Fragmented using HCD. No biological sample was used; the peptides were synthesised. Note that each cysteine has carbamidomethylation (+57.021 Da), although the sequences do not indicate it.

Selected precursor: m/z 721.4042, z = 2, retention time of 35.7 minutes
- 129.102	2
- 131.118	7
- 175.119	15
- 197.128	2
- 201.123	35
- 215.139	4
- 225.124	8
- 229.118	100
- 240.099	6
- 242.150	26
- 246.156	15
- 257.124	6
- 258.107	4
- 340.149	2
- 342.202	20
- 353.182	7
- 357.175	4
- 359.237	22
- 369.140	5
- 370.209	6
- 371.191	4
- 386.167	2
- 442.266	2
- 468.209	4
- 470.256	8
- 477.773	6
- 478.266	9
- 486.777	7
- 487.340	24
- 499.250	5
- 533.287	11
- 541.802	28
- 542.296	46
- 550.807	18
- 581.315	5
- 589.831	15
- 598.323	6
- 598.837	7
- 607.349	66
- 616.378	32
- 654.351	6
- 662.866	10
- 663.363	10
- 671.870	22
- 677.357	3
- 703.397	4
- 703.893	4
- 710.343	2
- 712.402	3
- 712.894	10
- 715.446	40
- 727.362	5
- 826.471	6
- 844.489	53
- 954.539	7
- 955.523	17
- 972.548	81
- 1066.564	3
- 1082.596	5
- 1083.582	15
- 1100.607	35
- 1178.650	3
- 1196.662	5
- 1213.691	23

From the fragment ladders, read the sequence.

Neutral mass 1440.794 Da (precursor m/z 721.4042, 2+).

y series, read from the C-terminus, starting from water plus a proton (19.018):
y1 175.119: +156.101 = R
y2 246.156: +71.037 = A
y3 359.237: +113.081 = L/I
y4 487.340: +128.103 = K
y5 616.378: +129.038 = E
y6 715.446: +99.068 = V
y7 844.489: +129.043 = E
y8 972.548: +128.059 = Q
y9 1100.607: +128.059 = Q
y10 1213.691: +113.084 = L/I
Going from the last y ion to the whole peptide (MH+): 228.11 = a gap that fits D + L/I, or E + V, or M + P (order open)

b ladder (N-terminus first), start = proton (1.007):
b2 229.118: +228.111 = a gap that fits D + L/I, or E + V, or M + P (order open)
b3 342.202: +113.084 = L/I
b4 470.256: +128.054 = Q
b5 598.323: +128.067 = Q
b6 727.362: +129.039 = E
b(n) 1196.662: +469.300 = a stretch of undetermined residues
From the last b ion to the whole peptide (MH+, less water): 227.13 = a gap that fits A + R, or L/I + N, or Q + V (order open)

From these steps alone: (228.111 Da)LQQEVEKLAR. Mass does not tell L from I, so L stands for either.

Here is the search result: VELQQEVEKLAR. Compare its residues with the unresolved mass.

- VE: calculated 228.111, observed 228.111
Its calculated mass is 1440.794 Da, and the precursor gives 1440.794.

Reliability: 99%
Peak assignments: 175.119 (y1), 201.123 (a2), 229.118 (b2), 240.099 (int QE-H2O), 242.150 (int LQ), 246.156 (y2), 257.124 (int QQ), 258.107 (int QE), 342.202 (b3), 353.182 (int ELQ-H2O), 357.175 (int QEV), 359.237 (y3), 370.209 (int LQQ), 371.191 (int ELQ), 386.167 (int QQE), 442.266 (a4), 470.256 (b4), 477.773 (y8-H2O++), 478.266 (y8-NH3++), 486.777 (y8++), 487.340 (y4), 499.250 (int ELQQ), 533.287 (b9-H2O++), 541.802 (y9-H2O++), 550.807 (y9++), 589.831 (b10-H2O++), 598.323 (b5), 607.349 (y10++), 616.378 (y5), 662.866 (y11-H2O++), 663.363 (y11-NH3++), 671.870 (y11++), 712.402 (prec-H2O++), 712.894 (prec-NH3++), 715.446 (y6), 727.362 (b6), 826.471 (y7-H2O), 844.489 (y7), 954.539 (y8-H2O), 955.523 (y8-NH3), 972.548 (y8), 1082.596 (y9-H2O), 1100.607 (y9), 1178.650 (b10-H2O), 1196.662 (b10), 1213.691 (y10)